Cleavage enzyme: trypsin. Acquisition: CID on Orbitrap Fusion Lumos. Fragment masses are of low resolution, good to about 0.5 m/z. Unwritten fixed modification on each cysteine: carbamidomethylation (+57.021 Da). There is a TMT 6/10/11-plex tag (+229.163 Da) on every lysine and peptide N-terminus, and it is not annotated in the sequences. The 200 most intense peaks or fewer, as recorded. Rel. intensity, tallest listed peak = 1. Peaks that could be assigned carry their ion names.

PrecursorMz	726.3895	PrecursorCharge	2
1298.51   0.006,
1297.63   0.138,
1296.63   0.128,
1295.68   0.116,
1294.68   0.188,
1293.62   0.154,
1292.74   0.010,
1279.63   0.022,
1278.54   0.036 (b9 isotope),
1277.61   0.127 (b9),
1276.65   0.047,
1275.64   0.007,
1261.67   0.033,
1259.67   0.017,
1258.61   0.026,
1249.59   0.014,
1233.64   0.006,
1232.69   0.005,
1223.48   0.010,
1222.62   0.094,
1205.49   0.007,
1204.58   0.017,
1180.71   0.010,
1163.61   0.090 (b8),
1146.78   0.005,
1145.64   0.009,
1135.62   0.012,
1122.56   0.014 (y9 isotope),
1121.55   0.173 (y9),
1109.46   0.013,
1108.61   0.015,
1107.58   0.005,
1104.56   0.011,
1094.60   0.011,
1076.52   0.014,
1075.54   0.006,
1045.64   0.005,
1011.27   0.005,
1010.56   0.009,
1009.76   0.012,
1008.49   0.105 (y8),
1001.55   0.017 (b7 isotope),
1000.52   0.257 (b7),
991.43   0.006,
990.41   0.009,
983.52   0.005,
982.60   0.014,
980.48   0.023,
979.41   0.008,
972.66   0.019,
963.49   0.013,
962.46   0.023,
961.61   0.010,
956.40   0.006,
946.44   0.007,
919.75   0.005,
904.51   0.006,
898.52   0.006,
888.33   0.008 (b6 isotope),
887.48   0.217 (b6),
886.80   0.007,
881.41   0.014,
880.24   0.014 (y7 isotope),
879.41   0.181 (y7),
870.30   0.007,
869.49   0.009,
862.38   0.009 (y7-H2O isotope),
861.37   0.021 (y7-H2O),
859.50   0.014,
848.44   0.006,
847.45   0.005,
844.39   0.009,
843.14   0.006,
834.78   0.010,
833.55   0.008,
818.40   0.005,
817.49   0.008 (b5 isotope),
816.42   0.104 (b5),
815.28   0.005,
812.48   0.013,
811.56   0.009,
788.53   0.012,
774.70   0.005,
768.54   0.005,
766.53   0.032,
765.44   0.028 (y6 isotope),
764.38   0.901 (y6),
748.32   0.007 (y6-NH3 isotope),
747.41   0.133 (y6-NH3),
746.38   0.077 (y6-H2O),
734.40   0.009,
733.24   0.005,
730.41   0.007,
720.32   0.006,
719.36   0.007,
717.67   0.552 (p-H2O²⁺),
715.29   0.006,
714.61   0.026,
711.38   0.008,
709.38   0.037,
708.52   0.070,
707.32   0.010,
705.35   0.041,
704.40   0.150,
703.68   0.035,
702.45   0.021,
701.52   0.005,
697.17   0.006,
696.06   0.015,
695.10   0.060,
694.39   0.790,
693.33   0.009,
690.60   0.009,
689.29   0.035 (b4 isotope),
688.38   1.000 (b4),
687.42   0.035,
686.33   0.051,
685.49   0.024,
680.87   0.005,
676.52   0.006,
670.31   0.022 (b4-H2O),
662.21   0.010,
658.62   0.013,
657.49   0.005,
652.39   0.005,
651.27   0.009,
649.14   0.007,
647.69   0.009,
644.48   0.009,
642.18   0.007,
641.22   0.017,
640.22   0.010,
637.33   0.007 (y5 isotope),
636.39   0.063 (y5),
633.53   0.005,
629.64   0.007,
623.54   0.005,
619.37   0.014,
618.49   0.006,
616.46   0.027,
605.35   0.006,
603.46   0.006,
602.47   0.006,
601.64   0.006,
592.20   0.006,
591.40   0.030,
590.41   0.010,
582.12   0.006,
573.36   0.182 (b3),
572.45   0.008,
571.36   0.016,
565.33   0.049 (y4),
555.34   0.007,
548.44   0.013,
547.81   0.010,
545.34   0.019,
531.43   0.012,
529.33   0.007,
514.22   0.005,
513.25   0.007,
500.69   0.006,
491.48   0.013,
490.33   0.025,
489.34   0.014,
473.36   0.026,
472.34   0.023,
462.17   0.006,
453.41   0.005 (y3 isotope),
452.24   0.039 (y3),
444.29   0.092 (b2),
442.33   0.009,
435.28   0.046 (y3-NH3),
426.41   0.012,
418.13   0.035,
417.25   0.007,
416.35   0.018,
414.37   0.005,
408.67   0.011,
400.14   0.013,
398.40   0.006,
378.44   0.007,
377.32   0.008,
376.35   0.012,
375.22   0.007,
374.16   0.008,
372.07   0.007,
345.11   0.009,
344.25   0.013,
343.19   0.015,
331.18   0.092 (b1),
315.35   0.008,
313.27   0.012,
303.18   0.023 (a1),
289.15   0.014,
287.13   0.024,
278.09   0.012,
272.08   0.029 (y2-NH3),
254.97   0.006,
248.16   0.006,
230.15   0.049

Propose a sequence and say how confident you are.
TLEDQALYNR
Probability correct: 99%

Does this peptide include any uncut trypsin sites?
No missed sites.